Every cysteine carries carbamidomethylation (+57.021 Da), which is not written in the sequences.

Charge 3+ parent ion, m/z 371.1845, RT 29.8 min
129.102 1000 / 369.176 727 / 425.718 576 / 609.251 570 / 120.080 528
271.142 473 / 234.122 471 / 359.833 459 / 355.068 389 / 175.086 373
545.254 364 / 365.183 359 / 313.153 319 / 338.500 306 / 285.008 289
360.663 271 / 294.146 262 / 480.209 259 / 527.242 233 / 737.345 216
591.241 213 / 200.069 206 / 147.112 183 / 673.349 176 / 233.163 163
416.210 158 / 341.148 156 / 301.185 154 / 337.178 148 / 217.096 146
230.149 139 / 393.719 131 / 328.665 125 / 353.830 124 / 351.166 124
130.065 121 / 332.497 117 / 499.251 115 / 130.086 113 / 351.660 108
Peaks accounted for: y(1)+ 147.112, y(2)+ 294.146, y(3)+ 365.183, y(4)+ 480.209, y(5)+ 609.251, y(6)+ 737.345, y(6)++ 369.176, y(7)++ 425.718, y(8)++ 499.251, y(1)-H2O+ 129.102, y(1)-NH3+ 130.086, y(2)-CH4SO+ 230.149, y(3)-CH4SO+ 301.185, y(4)-CH4SO+ 416.210, y(5)-CH4SO+ 545.254, y(5)-H2O+ 591.241, y(6)-CH4SO+ 673.349, y(6)-CH4SO++ 337.178, y(6)-NH3++ 360.663, y(7)-CH4SO++ 393.719, a(2)+ 234.122, Imm-F 120.080
Candidates, best first:
1. NFLKEDAM[+15.9949]K (confidence 99%)
Calculated monoisotopic mass: 1110.5379 Da; Mass error: -5.6 ppm; Explained intensity: 63%; From protein: MHC class I polypeptide-related sequence A (MICA, Q29983); Protein positions: 167-175; Species: Homo sapiens; Order not fixed by the main ion series: none

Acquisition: The sample derives from Homo sapiens. Protein digestion was performed with trypsin. For these spectra the fragmentation method was HCD.